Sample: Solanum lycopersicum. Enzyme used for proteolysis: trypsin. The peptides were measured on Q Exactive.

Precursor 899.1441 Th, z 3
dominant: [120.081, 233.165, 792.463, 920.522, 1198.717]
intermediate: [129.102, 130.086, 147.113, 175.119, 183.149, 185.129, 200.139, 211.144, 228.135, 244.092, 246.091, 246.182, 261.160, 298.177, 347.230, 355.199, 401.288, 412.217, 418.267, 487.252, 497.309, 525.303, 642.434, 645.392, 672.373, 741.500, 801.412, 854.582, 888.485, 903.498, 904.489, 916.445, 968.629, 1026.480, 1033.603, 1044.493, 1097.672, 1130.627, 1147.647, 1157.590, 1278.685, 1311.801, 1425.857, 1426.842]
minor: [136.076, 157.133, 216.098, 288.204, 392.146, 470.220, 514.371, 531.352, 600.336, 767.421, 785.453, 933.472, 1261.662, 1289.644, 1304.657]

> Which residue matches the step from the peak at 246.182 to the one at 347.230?
With a residue mass of 101.048, threonine (T) matches the gap of 101.048.

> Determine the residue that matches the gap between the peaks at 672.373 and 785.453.
The two peaks differ by 113.080; this matches leucine or isoleucine (L/I), residue mass 113.084.

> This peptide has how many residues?
Residues: 24.

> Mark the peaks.
147.113 = y1, 246.182 = y2, 347.230 = y3, 418.267 = y4, 531.352 = y5, 645.392 = y6, 792.463 = y7, 920.522 = y8, 1033.603 = y9, 1147.647 = y10, 1278.685 = y11, 261.160 = b2, 672.373 = b7, 785.453 = b8, 1304.657 = b12, 129.102 = y1-H2O, 130.086 = y1-NH3, 903.498 = y8-NH3, 1130.627 = y10-NH3, 1261.662 = y11-NH3, 233.165 = a2, 157.133 = internal-IA-CO, 183.149 = internal-IP-CO, 185.129 = internal-IA, 200.139 = internal-NL-CO, 211.144 = internal-IP, 216.098 = internal-DQ-CO, 228.135 = internal-NL, 244.092 = internal-DQ, 246.091 = internal-MN, 298.177 = internal-PLS, 355.199 = internal-PLSG, 392.146 = internal-FED, 412.217 = internal-PLSGG, 525.303 = internal-PLSGGI, 120.081 = immonium F

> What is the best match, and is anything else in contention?
FIPLSGGIFEDQLMNLQFNIATVK
Confidence: 99%

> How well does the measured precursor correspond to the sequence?
Since the calculated m/z is 899.1436, the error works out to +0.5 ppm.